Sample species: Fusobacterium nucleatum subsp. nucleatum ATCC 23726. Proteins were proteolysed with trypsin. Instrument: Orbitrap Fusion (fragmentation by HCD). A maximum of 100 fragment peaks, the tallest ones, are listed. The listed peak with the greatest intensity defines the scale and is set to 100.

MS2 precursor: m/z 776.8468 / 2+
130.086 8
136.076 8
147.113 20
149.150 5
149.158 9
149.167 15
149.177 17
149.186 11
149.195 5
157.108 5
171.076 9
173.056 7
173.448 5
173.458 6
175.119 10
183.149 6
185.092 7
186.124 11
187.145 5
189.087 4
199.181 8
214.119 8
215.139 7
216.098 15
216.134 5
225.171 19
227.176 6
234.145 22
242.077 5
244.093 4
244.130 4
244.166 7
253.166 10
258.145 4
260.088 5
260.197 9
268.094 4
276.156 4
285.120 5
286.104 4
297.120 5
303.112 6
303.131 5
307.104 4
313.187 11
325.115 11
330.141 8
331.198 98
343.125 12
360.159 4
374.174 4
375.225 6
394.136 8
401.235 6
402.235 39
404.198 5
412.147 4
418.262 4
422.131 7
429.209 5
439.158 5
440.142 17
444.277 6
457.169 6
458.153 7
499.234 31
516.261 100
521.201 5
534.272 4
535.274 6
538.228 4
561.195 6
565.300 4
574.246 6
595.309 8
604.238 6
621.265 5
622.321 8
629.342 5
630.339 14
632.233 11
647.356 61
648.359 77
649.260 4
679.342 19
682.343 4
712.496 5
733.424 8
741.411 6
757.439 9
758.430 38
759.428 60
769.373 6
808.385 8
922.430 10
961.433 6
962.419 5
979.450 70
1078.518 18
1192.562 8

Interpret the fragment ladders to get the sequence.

Charge 2+ and m/z 776.8468 put the neutral mass of the precursor at 1551.679 Da.

Beginning at water plus a proton (19.018), read the y ions from the C-terminus:
y1 147.113: +128.095 = K
y2 234.145: +87.032 = S
y3 331.198: +97.053 = P
y4 402.235: +71.037 = A
y5 565.300: +163.065 = Y
y6 622.321: +57.021 = G
y7 679.342: +57.021 = G
y8 808.385: +129.043 = E
y9 922.430: +114.045 = N
y10 979.450: +57.020 = G
y11 1078.518: +99.068 = V
y12 1192.562: +114.044 = N
The last y ion falls 360.12 short of MH+, which corresponds to residues left unassigned

For the b series, read from the N-terminus and start from a proton (1.007):
b2 173.056: +172.049 = a gap, perhaps D + G
b3 260.088: +87.032 = S
b? 574.246: +314.158 = a gap, perhaps K + W

b 260.088 plus y 1192.562 differs from the neutral mass plus two protons by 101.04 = T

These singly charged ions give only part of the sequence: (172.049 Da)STNVGNEGGYAPSK.

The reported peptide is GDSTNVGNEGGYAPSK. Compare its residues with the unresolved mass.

GD accounts for the 172.049 gap (calc. 172.048).
Whole peptide: calculated 1551.680 Da, measured 1551.679.

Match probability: 99%
Peaks accounted for: 130.09 (y1-NH3), 136.08 (imm(Y)), 147.11 (y1), 173.06 (b2), 216.13 (y2-H2O), 234.15 (y2), 242.08 (b3-H2O), 244.09 (int(EGG)), 260.09 (b3), 285.12 (int(STN-H2O)), 303.13 (int(STN)), 313.19 (y3-H2O), 331.20 (y3), 343.13 (b4-H2O), 402.24 (y4), 457.17 (b5-H2O), 458.15 (b5-NH3), 565.30 (y5), 574.25 (b6), 622.32 (y6), 679.34 (y7), 808.39 (y8), 922.43 (y9), 961.43 (y10-H2O), 962.42 (y10-NH3), 979.45 (y10), 1078.52 (y11), 1192.56 (y12)